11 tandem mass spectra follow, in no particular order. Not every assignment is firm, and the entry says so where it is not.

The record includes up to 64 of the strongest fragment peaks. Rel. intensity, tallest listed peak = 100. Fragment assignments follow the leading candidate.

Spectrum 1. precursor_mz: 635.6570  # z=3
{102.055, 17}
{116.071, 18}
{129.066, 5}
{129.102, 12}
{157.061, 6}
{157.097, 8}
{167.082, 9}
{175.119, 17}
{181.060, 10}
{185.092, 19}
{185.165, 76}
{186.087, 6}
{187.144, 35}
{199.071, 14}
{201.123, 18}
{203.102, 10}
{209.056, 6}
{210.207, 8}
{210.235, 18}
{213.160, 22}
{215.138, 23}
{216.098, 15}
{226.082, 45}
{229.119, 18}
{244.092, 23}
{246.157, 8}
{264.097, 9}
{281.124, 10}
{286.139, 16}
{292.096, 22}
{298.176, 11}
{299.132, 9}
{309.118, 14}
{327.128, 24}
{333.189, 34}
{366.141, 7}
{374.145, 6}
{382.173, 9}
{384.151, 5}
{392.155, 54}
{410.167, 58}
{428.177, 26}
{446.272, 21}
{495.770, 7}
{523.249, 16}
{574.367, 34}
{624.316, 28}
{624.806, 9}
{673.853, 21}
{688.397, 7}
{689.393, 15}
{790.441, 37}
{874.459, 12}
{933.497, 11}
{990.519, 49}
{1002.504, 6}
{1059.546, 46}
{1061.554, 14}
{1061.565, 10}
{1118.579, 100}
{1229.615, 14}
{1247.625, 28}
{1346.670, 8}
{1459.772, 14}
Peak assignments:
- a1, 102.055
- internal-GA, 129.066
- y1, 175.119
- internal-TT-H2O, 185.092
- internal-IV-CO, 185.165
- internal-GAG, 186.087
- internal-TI-CO, 187.144
- internal-IS, 201.123
- internal-TT, 203.102
- internal-IV, 213.160
- internal-TI, 215.138
- a2, 216.098
- b2-H2O, 226.082
- internal-VE, 229.119
- b2, 244.092
- y2, 246.157
- internal-VEG, 286.139
- b3-H2O, 327.128
- y3, 333.189
- b4-H2O, 428.177
- y4, 446.272
- y9++, 495.770
- y5, 574.367
- y12++, 624.316
- y13++, 673.853
- y6, 689.393
- y7, 790.441
- y8, 933.497
- y9, 990.519
- y10, 1061.554
- y11, 1118.579
- y12-H2O, 1229.615
- y12, 1247.625
- y13, 1346.670
- y14, 1459.772
Assignment: ENTTIVEGAGE[Methyl]TDKISAR
Estimated probability: 0.90
Close rivals: nothing close

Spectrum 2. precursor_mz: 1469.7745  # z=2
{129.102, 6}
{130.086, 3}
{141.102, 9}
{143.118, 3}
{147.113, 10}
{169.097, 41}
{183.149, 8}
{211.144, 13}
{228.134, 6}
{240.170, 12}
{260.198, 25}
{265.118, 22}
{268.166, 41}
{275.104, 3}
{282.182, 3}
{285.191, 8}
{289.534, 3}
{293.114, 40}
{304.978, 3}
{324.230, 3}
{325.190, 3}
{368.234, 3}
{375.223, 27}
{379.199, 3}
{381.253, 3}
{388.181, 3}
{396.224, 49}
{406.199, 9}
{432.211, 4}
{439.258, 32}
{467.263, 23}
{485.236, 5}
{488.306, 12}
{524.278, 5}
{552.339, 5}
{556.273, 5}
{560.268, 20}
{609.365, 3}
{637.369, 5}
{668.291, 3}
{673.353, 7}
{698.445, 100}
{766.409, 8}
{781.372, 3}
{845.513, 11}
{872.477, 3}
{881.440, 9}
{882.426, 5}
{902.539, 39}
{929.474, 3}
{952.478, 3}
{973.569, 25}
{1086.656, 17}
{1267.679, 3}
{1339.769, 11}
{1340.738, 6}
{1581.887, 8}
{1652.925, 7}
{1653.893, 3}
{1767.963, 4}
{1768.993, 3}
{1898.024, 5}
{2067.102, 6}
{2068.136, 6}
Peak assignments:
- y1-H2O, 129.102
- y1-NH3, 130.086
- internal-PA-CO, 141.102
- y1, 147.113
- internal-PA, 169.097
- internal-IP-CO, 183.149
- internal-IP, 211.144
- internal-VQ, 228.134
- y2, 260.198
- a2, 265.118
- internal-PAV, 268.166
- b2-H2O, 275.104
- internal-IPA, 282.182
- b2, 293.114
- internal-PLI, 324.230
- y3, 375.223
- internal-IPAV, 381.253
- b3-H2O, 388.181
- internal-PAVQ, 396.224
- b3, 406.199
- internal-PLID, 439.258
- internal-PAVQA, 467.263
- b4-H2O, 485.236
- y4, 488.306
- internal-PLIDI, 552.339
- b5-H2O, 556.273
- b6, 673.353
- y6, 698.445
- y7, 845.513
- y8, 902.539
- b9, 929.474
- y9, 973.569
- y10, 1086.656
- y13, 1339.769
- y15, 1581.887
- y16, 1652.925
- y17, 1767.963
- y20, 2067.102
Assignment: EYIPAVQAGLEDALEN[Ammonia-loss]GVLAGFPLIDIK
Estimated probability: 0.70
Close rivals: nothing close

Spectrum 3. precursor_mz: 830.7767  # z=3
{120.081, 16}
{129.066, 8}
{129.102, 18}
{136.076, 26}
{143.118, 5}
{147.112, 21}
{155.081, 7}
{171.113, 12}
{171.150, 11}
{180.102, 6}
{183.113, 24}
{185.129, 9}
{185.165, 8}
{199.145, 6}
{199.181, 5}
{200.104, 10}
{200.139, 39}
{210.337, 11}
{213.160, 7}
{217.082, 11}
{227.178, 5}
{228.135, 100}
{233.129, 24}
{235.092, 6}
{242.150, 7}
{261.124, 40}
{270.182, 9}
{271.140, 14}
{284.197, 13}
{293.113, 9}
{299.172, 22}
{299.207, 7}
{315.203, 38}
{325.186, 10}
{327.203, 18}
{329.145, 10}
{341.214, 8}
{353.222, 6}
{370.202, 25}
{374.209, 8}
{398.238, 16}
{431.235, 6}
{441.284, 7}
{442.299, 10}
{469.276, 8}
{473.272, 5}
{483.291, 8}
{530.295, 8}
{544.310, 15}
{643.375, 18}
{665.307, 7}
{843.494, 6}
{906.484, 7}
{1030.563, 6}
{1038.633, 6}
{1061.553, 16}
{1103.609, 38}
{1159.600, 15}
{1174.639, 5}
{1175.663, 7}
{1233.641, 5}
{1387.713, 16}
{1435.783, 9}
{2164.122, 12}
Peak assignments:
- b2, 129.066
- y1-H2O, 129.102
- immonium Y, 136.076
- internal-AV-CO, 143.118
- y1, 147.112
- internal-AV, 171.113
- internal-VV-CO, 171.150
- internal-AI, 185.129
- internal-IV-CO, 185.165
- internal-VV, 199.145
- internal-AAG, 200.104
- a3, 200.139
- internal-IV, 213.160
- b3, 228.135
- internal-PY-CO, 233.129
- internal-VAA, 242.150
- internal-PY, 261.124
- internal-AVV, 270.182
- internal-AAGA, 271.140
- internal-AIV, 284.197
- internal-VAAG, 299.172
- a4, 299.207
- y3, 315.203
- b4, 327.203
- b5, 398.238
- a6, 441.284
- b6, 469.276
- y5, 473.272
- y6, 544.310
- y7, 643.375
- y9, 843.494
- y11, 1103.609
- b13, 1159.600
- b15, 1387.713
- y22, 2164.122
Assignment: GAVVAAGAIVVNDVEPYTVVAGTPAK, carrying a sodium ion in place of a proton (+21.982 Da) at an undetermined site
Estimated probability: 0.90
Close rivals: nothing close

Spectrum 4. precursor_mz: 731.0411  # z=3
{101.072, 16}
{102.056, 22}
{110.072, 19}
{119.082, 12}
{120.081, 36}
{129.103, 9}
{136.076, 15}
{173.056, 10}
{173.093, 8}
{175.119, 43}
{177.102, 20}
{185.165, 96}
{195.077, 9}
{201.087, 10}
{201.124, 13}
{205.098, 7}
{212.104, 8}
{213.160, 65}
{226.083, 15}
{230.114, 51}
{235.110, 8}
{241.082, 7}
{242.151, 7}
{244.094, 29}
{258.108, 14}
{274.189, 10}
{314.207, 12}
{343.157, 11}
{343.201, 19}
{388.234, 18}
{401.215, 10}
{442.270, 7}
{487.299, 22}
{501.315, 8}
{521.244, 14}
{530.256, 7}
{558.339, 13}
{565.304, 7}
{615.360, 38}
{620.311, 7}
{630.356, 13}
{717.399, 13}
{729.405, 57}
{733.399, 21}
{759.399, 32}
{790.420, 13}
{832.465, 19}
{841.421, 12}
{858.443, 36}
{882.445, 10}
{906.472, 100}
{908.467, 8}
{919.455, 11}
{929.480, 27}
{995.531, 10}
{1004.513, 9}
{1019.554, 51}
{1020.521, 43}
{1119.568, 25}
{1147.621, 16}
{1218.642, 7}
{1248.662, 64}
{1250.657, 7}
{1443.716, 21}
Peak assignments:
- immonium Q, 101.072
- immonium E, 102.056
- immonium Y, 136.076
- y1, 175.119
- y2, 274.189
- y3, 388.234
- y4, 487.299
- b4, 521.244
- y5, 558.339
- y6, 615.360
- internal-PYM[Oxidation]LV, 620.311
- y7, 729.405
- b6, 733.399
- b7, 832.465
- y8-NH3, 841.421
- y8, 858.443
- y9, 929.480
- b9, 1004.513
Assignment: IPYM[Oxidation]LVVGDQEAENGAVNVR via the M+1 peak
Estimated probability: 0.85
Close rivals: nothing close

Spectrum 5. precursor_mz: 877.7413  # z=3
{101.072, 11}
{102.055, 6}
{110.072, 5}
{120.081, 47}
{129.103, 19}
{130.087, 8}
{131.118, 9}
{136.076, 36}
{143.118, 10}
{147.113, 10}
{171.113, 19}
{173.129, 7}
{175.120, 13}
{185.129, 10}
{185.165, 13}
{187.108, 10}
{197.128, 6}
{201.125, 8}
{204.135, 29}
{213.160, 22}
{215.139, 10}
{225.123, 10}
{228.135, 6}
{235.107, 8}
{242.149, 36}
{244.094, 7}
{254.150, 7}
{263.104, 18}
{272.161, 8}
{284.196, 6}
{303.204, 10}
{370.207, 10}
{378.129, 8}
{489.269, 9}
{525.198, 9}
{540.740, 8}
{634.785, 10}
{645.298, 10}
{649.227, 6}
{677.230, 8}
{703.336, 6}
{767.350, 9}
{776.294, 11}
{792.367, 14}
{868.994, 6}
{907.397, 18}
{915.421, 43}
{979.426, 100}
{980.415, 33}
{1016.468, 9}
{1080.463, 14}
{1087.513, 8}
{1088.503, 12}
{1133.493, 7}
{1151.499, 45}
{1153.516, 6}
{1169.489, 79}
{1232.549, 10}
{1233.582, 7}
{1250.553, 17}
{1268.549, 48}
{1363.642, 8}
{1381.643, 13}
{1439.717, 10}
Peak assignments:
- immonium Q, 101.072
- immonium E, 102.055
- immonium F, 120.081
- y1-H2O, 129.103
- y1-NH3, 130.087
- internal-VA-CO, 143.118
- y1, 147.113
- internal-VA, 171.113
- internal-VI-CO, 185.165
- y2-NH3, 187.108
- y2, 204.135
- internal-VI, 213.160
- b2-NH3, 225.123
- internal-FD-CO, 235.107
- b2, 242.149
- internal-VAT-H2O, 254.150
- internal-FD, 263.104
- internal-VAT, 272.161
- internal-IVA, 284.196
- y3, 303.204
- b3, 370.207
- internal-DFD, 378.129
- y5, 489.269
- internal-FDFD, 525.198
- y10++, 540.740
- b5, 645.298
- internal-PDMM[Oxidation]GE, 677.230
- y7, 767.350
- b6, 792.367
- b7, 907.397
- y9-CH4SO, 915.421
- y9, 979.426
- y10-CH4SO, 1016.468
- y10, 1080.463
- y11-CH4SO, 1087.513
- y11-H2O, 1133.493
- y11, 1151.499
- b9, 1169.489
- y12-H2O, 1232.549
- y12, 1250.553
- b10, 1268.549
- y13, 1363.642
- b11, 1381.643
Assignment: IQQGW[Dioxidation]FDFDVIVATPDMM[Oxidation]GEVGK
Estimated probability: 0.45
Close rivals: IQQGW[Dioxidation]FDFDVIVATPDM[Oxidation]MGEVGK (0.45)
Localization is not certain.

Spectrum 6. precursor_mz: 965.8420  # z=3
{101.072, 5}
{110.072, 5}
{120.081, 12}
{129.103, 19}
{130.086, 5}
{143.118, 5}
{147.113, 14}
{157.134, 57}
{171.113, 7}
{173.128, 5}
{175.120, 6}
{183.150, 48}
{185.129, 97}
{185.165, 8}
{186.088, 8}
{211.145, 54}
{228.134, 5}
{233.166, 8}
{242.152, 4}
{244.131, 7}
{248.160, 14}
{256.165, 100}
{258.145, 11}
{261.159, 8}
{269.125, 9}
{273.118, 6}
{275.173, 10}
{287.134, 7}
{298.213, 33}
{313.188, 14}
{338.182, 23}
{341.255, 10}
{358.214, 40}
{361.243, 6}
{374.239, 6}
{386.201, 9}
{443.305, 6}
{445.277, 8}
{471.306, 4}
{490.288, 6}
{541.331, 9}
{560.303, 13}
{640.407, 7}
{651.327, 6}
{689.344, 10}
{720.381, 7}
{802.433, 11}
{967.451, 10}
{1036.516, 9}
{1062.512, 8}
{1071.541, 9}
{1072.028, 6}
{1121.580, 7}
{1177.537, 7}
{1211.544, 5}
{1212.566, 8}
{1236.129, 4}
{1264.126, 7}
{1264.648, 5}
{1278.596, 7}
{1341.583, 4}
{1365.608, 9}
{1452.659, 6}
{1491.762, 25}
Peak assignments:
- immonium H, 110.072
- immonium F, 120.081
- y1-H2O, 129.103
- y1-NH3, 130.086
- internal-IG-CO, 143.118
- y1, 147.113
- a2, 157.134
- internal-IG, 171.113
- b2, 185.129
- internal-NA, 186.088
- internal-IN, 228.134
- internal-AIG, 242.152
- y2, 248.160
- b3, 256.165
- internal-VGT, 258.145
- internal-GGTA, 287.134
- internal-LAI, 298.213
- y3, 361.243
- internal-TGIN, 386.201
- y4, 490.288
- y12-NH3++, 689.344
- y6, 720.381
- y20++, 1071.541
- y25++, 1264.126
- y13, 1491.762
Assignment: ALAIGGTAVGTGINAHPEFGELVSE[Methyl]EITK
Estimated probability: 0.35
Close rivals: nothing close

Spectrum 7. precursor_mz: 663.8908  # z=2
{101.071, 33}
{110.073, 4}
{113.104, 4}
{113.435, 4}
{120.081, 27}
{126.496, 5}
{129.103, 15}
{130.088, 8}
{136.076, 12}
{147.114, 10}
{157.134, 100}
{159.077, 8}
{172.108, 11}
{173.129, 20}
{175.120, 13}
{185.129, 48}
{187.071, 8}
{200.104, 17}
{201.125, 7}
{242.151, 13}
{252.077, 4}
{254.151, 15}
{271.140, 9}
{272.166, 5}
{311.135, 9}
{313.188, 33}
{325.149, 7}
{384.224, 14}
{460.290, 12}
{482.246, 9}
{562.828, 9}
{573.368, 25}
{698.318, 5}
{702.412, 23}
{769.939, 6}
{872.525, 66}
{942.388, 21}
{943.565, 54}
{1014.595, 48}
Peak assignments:
- immonium Q, 101.071
- a2, 157.134
- internal-QA-CO, 172.108
- internal-VT-CO, 173.129
- y1, 175.120
- b2, 185.129
- internal-QA, 200.104
- internal-VT, 201.125
- internal-LQ, 242.151
- internal-QAA, 271.140
- b3, 313.188
- b4, 384.224
- y4, 460.290
- y11-H2O++, 562.828
- y6, 702.412
- y8, 872.525
- y9, 943.565
- y10, 1014.595
Assignment: ALQAAGLE[Methyl]VTAIR
Estimated probability: 0.60
Close rivals: nothing close

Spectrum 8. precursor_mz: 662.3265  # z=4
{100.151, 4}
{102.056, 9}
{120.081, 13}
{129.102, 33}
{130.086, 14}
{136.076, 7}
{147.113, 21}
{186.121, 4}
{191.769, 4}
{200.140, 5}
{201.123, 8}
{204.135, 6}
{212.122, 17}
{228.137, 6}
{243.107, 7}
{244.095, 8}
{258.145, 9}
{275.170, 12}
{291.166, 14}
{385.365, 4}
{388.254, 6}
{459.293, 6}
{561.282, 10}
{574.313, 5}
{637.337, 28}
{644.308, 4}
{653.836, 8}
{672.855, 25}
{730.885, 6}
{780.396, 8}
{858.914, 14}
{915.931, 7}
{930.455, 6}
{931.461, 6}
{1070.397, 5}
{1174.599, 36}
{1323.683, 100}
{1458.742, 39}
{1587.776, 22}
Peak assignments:
- immonium E, 102.056
- y1-H2O, 129.102
- y1-NH3, 130.086
- immonium Y, 136.076
- y1, 147.113
- y3-NH3++, 186.121
- internal-NQ, 243.107
- y2-NH3, 258.145
- y2, 275.170
- y3, 388.254
- y4, 459.293
- y5, 574.313
- b11++, 637.337
- b6-NH3, 644.308
- b12++, 672.855
- b15++, 858.914
- b16++, 915.931
- y8, 930.455
- y8 M+1, 931.461
- b10, 1174.599
- b13, 1458.742
- b14, 1587.776
Assignment: RQAAAYIRN[Deamidated]EVANEENNQDALQK
Estimated probability: 0.80
Close rivals: RQ[Deamidated]AAAYIRNEVANEENNQDALQK (0.15)
Localization is not certain.

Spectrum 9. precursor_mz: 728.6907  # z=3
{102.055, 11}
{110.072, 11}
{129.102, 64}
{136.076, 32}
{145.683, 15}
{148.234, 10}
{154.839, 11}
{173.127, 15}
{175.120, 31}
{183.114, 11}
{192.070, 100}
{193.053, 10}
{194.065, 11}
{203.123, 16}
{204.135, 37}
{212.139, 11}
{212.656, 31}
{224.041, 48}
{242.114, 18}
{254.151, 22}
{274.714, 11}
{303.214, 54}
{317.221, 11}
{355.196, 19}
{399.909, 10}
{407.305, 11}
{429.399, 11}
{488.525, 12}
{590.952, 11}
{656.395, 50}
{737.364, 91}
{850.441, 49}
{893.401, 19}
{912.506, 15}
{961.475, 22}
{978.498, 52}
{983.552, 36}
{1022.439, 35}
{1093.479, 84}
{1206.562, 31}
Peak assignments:
- immonium E, 102.055
- immonium Y, 136.076
- y1, 175.120
- b2-H2O, 212.139
- y2, 303.214
- y6, 737.364
- y7, 850.441
- b8, 893.401
- y8-NH3, 961.475
- y8, 978.498
- b9, 1022.439
- b10, 1093.479
- b11, 1206.562
Assignment: KTAE[Methyl]NDGYEAIQLGFDDKR
Estimated probability: 0.25
Close rivals: KTAEND[Methyl]GYEAIQLGFDDKR (0.10)
Localization is not certain.

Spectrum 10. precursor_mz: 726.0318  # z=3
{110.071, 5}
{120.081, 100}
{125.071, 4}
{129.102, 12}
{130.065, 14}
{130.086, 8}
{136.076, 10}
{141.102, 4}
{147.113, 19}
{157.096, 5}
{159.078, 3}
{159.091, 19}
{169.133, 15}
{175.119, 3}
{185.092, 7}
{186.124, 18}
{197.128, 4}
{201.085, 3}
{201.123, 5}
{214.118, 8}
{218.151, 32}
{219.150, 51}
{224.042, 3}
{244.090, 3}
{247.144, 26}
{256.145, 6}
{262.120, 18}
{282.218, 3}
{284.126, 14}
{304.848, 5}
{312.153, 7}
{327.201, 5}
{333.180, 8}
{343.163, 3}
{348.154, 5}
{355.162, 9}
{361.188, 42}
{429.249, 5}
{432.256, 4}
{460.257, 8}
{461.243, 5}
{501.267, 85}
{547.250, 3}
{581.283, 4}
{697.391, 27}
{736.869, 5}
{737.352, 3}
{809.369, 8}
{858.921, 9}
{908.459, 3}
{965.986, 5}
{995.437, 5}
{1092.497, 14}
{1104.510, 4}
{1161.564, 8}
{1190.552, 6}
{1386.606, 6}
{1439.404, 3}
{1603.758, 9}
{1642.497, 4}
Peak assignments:
- immonium F, 120.081
- y1-H2O, 129.102
- y1-NH3, 130.086
- y1, 147.113
- internal-PV-CO, 169.133
- internal-NV-CO, 186.124
- internal-PV, 197.128
- y2-NH3, 201.123
- internal-NV, 214.118
- y2, 218.151
- a2, 219.150
- b2, 247.144
- internal-FN, 262.120
- internal-PAD, 284.126
- internal-NVL, 327.201
- y3, 333.180
- internal-PADA, 355.162
- b3, 361.188
- b4, 460.257
- y5, 501.267
- y7, 697.391
- y16++, 858.921
- y17++, 908.459
- y15, 1603.758
Assignment: VFNVLGENIDLNEPVPADAK with a sodium ion in place of a proton (+21.982 Da); the site is not settled
Estimated probability: 0.90
Close rivals: nothing close

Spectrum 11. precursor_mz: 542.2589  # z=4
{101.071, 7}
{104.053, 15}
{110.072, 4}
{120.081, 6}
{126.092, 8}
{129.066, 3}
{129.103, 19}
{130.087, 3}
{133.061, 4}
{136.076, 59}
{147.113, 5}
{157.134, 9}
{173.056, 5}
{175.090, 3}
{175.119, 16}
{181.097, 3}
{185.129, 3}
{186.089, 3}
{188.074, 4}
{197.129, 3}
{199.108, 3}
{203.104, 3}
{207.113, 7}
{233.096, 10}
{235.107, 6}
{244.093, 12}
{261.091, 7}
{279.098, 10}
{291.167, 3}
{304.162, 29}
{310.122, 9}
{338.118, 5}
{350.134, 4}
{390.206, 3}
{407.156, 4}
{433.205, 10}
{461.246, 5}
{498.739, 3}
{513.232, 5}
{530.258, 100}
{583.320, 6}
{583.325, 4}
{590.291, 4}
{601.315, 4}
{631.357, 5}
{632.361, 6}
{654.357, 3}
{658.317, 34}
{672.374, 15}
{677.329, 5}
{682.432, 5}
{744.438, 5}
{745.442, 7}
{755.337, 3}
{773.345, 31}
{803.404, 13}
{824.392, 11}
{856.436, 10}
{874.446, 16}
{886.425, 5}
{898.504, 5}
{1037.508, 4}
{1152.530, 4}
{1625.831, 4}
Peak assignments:
- immonium Q, 101.071
- immonium M, 104.053
- immonium K(ac)-NH3, 126.092
- internal-GA, 129.066
- immonium Y, 136.076
- internal-DG, 173.056
- y1, 175.119
- b2-NH3, 199.108
- internal-AY-CO, 207.113
- internal-AY, 235.107
- internal-DQ, 244.093
- internal-YD, 279.098
- y2, 304.162
- internal-AYD, 350.134
- internal-YDQ, 407.156
- y3, 433.205
- y9-H2O++, 498.739
- y4-NH3, 513.232
- y4, 530.258
- b6-H2O, 583.320
- b7-H2O, 654.357
- y6, 658.317
- b7, 672.374
- y7-H2O, 755.337
- y7, 773.345
- b8, 803.404
- b9-H2O, 856.436
- b9, 874.446
- y8, 886.425
- b10, 1037.508
- b11, 1152.530
Assignment: KSGK[Acetyl]GTAMAYDQIDGAPEER
Estimated probability: 0.90
Close rivals: nothing close

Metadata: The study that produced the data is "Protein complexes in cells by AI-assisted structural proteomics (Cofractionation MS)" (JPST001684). The origin of the sample is Bacillus subtilis subsp. subtilis str. 168. The proteins had been digested by trypsin. The instrument was Q Exactive.